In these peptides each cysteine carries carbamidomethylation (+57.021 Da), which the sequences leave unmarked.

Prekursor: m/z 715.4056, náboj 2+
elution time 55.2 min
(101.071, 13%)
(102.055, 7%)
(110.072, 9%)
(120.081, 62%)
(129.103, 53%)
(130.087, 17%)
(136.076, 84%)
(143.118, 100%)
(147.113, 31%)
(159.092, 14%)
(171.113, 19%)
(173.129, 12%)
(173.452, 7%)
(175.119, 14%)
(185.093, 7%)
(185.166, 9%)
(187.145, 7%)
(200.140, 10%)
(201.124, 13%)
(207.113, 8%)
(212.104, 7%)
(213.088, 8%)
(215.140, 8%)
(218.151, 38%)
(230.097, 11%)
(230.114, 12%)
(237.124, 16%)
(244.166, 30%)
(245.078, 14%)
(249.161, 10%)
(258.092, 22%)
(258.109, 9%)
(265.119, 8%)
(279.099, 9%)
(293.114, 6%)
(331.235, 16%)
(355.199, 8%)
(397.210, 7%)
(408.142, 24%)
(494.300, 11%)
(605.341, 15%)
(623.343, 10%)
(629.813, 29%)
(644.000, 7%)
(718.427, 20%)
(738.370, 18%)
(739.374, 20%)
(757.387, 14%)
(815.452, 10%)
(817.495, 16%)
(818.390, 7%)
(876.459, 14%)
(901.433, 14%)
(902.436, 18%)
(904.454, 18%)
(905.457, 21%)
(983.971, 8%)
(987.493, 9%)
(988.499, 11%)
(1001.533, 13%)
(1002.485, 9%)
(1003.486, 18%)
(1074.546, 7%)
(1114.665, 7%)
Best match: LSDPSLVIYAPVR (confidence 99%)
Chemical formula: C66H108N16O19 | Monoisotopic mass: 1428.7977 Da | Mass error: -0.7 ppm | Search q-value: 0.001 | Precursor neutral mass: 1428.797 Da
Peaks accounted for:
mz,ion
175.119,y1+
605.341,y5+
718.427,y6+
817.495,y7+
1114.665,y10+
201.124,b2+
173.129,a2+
136.076,imm(Y)

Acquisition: Cleavage enzyme: trypsin. Note that the data were acquired on Orbitrap Fusion Lumos with HCD fragmentation.